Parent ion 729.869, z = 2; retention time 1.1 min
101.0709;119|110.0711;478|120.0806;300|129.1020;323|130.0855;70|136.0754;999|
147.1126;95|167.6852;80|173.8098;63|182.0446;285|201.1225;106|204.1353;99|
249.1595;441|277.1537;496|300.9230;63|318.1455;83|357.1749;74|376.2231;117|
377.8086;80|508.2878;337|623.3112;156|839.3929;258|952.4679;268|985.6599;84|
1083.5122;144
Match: LYVMLSEN[+0.9840]GYLR, probability 0.99
Calculated mass: 1457.7225 Da | Backbone bonds with an ion: 6 of 11 | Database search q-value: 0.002 | Order taken from the database: L1-Y2, S6-E7, G9-R12
Interpreted peaks: 508.2878 is y4+; 623.3112 is y5+; 839.3929 is y7+; 952.4679 is y8+; 1083.5122 is y9+; 277.1537 is b2+; 376.2231 is b3+; 249.1595 is a2+; 201.1225 is int LS; 136.0754 is imm(Y)

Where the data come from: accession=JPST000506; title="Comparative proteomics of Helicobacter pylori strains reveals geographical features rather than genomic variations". The sample: organism: Helicobacter pylori. Protein cleavage by trypsin.